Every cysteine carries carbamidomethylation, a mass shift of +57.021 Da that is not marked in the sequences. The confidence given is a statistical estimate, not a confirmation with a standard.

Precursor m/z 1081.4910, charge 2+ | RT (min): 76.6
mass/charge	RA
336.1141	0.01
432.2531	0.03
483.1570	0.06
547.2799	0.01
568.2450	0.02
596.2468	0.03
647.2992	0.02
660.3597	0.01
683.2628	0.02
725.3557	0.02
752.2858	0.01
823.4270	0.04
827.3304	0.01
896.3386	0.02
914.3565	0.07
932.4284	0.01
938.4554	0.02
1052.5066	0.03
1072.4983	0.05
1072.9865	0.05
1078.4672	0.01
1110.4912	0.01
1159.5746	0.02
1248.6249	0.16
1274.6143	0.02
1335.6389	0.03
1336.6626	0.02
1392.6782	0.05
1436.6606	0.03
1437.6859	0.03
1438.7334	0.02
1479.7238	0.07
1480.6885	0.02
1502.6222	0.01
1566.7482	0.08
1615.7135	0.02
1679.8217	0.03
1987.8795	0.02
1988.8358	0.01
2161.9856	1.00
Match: DGYM(+15.99)ISSGSPVNDYIDSAVR [0.99]
Explained intensity: 90%
Precursor neutral mass: 2160.967 Da
Order not fixed by the main ion series: D1-Y3, P10-V11, S17-V19
Fragment assignments: b(3) = 336.1141; y(4) = 432.2531; b(4) = 483.1570; y(5) = 547.2799; a(5) = 568.2450; b(5) = 596.2468; y(6) = 660.3597; b(6) = 683.2628; b(7)-H2O = 752.2858; y(7) = 823.4270; b(8) = 827.3304; b(9)-H2O = 896.3386; b(9) = 914.3565; y(8) = 938.4554; y(9) = 1052.5066; p-H2O++ = 1072.4983; p-NH3++ = 1072.9865; b(11) = 1110.4912; y(11) = 1248.6249; y(12) = 1335.6389; y(13) = 1392.6782; y(14) = 1479.7238; b(14) = 1502.6222; y(15) = 1566.7482; b(15) = 1615.7135; y(16) = 1679.8217; b(19) = 1987.8795; p = 2161.9856

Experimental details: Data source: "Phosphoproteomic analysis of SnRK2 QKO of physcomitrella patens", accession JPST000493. Experimental condition: organism: Physcomitrella patens. Protease for the digest: trypsin. Instrument = TripleTOF 5600.